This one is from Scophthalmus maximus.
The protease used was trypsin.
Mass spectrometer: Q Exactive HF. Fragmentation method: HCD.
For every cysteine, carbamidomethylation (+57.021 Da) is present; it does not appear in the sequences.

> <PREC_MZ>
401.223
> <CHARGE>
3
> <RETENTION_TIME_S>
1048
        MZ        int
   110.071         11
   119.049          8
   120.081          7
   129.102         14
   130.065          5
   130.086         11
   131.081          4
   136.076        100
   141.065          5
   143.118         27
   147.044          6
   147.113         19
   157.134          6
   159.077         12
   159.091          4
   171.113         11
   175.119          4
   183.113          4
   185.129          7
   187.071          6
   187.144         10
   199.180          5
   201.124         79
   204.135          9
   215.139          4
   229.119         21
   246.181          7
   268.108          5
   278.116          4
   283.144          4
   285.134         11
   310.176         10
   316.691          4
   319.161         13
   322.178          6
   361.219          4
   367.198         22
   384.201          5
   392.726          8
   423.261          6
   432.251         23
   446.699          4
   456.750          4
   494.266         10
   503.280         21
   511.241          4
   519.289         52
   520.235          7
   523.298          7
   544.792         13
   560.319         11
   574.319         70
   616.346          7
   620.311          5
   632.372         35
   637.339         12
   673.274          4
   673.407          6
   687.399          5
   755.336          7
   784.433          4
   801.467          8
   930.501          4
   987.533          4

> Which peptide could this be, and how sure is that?
ITGEQIHLYK (confidence 99%)

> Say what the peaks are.
147.113 y1, 310.176 y2, 423.261 y3, 560.319 y4, 673.407 y5, 801.467 y6, 930.501 y7, 987.533 y8, 494.266 y8²⁺, 544.792 y9²⁺, 215.139 b2, 129.102 y1-H2O, 130.086 y1-NH3, 784.433 y6-NH3, 392.726 y6-NH3²⁺, 456.750 y7-H2O²⁺, 187.144 a2, 110.071 imm. H, 136.076 imm. Y

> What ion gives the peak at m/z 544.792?
The peak at m/z 544.792 is assigned to y9²⁺, which represents the last 9 residues (TGEQIHLYK), charge 2+.

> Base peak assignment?
Identity of m/z 136.076: imm. Y - the immonium ion of tyrosine.

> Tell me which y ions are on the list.
y1, y2, y3, y4, y5, y6, y7, y8 and y9.